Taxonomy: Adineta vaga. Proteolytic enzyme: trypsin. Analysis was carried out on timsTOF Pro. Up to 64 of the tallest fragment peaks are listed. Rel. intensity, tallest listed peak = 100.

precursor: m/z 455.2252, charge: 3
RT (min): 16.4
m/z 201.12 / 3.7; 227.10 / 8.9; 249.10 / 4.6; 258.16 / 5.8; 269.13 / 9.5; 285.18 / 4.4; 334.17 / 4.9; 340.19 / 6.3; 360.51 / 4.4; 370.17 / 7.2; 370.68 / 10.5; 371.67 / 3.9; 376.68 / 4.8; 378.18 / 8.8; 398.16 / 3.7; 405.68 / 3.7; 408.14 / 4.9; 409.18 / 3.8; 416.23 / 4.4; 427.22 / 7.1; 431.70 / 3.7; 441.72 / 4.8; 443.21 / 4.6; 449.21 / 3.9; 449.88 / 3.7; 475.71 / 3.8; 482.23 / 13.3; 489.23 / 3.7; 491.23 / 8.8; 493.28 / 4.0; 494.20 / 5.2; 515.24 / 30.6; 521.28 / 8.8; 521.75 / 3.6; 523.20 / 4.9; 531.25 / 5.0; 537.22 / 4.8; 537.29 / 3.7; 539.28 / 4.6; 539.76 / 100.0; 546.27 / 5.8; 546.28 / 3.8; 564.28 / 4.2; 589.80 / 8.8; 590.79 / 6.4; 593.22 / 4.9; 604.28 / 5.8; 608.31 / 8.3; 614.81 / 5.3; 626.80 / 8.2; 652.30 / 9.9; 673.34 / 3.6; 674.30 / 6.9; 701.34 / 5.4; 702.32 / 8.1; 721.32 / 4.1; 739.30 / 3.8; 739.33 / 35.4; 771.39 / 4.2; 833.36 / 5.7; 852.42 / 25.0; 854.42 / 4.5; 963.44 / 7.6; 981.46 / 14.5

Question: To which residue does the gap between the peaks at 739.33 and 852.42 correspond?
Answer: Measured gap 113.09 versus residue mass 113.08: a match to leucine or isoleucine (L/I).

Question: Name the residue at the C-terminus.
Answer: That is lysine (K).

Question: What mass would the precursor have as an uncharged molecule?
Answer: Subtract 1.00728 from the m/z and multiply the result by 3: 1362.654 Da.

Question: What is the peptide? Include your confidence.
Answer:
- WVPEISHHC(+57.02)AK 99%

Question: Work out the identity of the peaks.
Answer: 201.12 = y_2-17 | 227.10 = int(PE) | 258.16 = a_2 | 340.19 = int(PEI) | 370.17 = y_6^2 | 378.18 = y_3 | 427.22 = int(PEIS) | 482.23 = y_8-18^2 | 491.23 = y_8^2 | 515.24 = y_4 | 539.76 = y_9^2 | 564.28 = int(PEISH) | 652.30 = y_5 | 701.34 = int(PEISHH) | 721.32 = y_6-18 | 739.33 = y_6 | 852.42 = y_7 | 963.44 = y_8-18 | 981.46 = y_8

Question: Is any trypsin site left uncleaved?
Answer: Zero missed sites.

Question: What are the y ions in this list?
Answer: y3, y4, y5, y6, y7, y8 and y9.